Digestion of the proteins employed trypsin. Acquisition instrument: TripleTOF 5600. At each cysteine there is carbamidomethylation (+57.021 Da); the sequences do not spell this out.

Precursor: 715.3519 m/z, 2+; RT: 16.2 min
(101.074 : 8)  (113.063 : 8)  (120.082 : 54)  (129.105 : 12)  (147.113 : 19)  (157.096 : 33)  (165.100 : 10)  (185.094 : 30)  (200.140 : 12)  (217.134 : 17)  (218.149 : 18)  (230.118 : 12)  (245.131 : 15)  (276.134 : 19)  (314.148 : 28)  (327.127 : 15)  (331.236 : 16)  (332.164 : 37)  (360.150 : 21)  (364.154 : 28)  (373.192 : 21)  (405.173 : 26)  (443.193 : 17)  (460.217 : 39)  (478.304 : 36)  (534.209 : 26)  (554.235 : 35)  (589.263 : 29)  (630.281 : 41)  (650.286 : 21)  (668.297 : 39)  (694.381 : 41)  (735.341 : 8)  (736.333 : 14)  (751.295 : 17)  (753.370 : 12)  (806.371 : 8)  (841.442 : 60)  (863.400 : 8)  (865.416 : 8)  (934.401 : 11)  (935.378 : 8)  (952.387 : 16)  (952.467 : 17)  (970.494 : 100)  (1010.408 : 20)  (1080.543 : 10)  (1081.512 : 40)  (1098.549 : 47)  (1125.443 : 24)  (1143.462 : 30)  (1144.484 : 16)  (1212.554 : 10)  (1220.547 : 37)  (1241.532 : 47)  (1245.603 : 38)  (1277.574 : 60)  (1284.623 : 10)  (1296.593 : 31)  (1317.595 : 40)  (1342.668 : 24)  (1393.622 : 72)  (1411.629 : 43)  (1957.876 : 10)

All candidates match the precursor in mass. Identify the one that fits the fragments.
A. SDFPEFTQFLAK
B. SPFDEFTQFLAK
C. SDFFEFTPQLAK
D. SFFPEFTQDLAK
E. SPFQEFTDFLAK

Answer: E
Counting the matched b and y ions gives 7 for A, 11 for B, 5 for C, 5 for D and 17 for E.

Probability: 99%
Fragment annotation:
- y1, 147.113
- y2, 218.149
- y3, 331.236
- y4, 478.304
- y6, 694.381
- y7, 841.442
- y8, 970.494
- y9, 1098.549
- y10, 1245.603
- y11, 1342.668
- b2, 185.094
- b3, 332.164
- b4, 460.217
- b5, 589.263
- b6, 736.333
- b8, 952.387
- b10, 1212.554
- y2-H2O, 200.140
- y8-H2O, 952.467
- y9-H2O, 1080.543
- y9-NH3, 1081.512
- b3-H2O, 314.148
- b4-NH3, 443.193
- b8-H2O, 934.401
- b8-NH3, 935.378
- a2, 157.096
- PF-CO internal, 217.134
- PF internal, 245.131
- FQ internal, 276.134
- Imm-F, 120.082